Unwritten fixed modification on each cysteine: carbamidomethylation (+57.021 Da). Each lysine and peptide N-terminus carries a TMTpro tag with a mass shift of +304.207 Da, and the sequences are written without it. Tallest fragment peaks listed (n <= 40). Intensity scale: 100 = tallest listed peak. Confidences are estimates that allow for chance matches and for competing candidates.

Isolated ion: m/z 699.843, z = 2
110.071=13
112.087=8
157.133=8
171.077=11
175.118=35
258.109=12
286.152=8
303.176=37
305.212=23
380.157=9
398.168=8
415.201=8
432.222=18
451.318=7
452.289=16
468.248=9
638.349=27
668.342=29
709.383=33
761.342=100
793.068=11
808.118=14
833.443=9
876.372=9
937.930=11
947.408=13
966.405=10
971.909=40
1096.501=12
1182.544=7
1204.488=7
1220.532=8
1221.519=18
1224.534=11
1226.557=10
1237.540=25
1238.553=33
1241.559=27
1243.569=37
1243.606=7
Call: FADAEEEQR, 0.99
Elemental formula: C53[13C]7H92N14[15N]2O22
Calculated mass: 1397.6748 Da
Protein's organism: Homo sapiens
Precursor neutral mass: 1397.671 Da
Fragment assignments: 761.34 (y6); 303.18 (y2); 175.12 (y1); 709.38 (b4); 638.35 (b3); 305.21 (tag ion); 432.22 (y3); 452.29 (b1); 947.41 (y8); 258.11 (int. EQ); 1096.50 (b7); 876.37 (y7); 415.20 (y3-NH3); 112.09 (imm R-NH3); 286.15 (y2-NH3)

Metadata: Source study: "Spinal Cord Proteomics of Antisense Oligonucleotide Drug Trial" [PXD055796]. Taxon: Homo sapiens. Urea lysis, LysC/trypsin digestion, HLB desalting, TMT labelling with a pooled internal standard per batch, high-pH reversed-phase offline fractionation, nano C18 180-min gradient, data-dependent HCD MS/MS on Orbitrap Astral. Protease for the digest: trypsin. For these measurements the instrument was Orbitrap Astral and fragmentation was done by HCD.